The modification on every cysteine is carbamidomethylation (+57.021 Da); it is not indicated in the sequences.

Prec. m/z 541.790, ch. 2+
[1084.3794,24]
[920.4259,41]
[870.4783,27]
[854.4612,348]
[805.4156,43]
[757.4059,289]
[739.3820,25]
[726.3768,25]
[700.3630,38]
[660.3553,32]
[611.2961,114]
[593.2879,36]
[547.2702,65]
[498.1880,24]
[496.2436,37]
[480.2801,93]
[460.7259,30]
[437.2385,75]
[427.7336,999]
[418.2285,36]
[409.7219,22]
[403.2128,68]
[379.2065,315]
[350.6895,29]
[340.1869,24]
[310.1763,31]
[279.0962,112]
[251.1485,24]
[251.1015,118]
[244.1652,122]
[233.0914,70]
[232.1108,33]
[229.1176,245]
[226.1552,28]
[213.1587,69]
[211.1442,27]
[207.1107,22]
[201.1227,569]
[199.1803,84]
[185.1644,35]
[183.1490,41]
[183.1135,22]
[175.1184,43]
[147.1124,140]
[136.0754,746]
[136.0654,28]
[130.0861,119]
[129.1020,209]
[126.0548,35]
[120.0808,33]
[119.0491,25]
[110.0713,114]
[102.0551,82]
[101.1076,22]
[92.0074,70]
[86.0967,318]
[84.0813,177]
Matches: {"VEPPIESSPK": "near certain, 99%"}
Mods: none
Monoisotopic mass: 1081.5655 Da
Share of listed intensity explained: 64%
Bond coverage: 7 of 9
Taxon: Phaeocystis antarctica
Observed mass: 1081.565 Da
Stretches of unproven order: V1-E2
Peak annotations: 427.7336 y8(2+); 201.1227 a2; 854.4612 y8; 86.0967 imm L/I; 379.2065 y7(2+); 757.4059 y7; 229.1176 b2; 129.1020 y1-H2O; 84.0813 imm K-NH3; 147.1124 y1; 244.1652 y2; 130.0861 y1-NH3; 102.0551 imm E; 437.2385 EPPI internal; 547.2702 y5; 183.1490 PI-CO internal; 418.2285 y4; 660.3553 y6; 226.1552 y2-H2O; 211.1442 PI internal; 340.1869 PIE internal; 101.1076 imm K

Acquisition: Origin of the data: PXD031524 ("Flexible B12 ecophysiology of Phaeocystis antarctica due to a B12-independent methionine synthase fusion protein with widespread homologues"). The specimen is from Phaeocystis antarctica. Tryptic digests of culture proteins; trap and C18 reverse-phase nano-LC (140 min gradient) on a Q Exactive Orbitrap, data-dependent top-10 MS2, label-free. The proteins underwent trypsin digestion. Spectra from Q Exactive.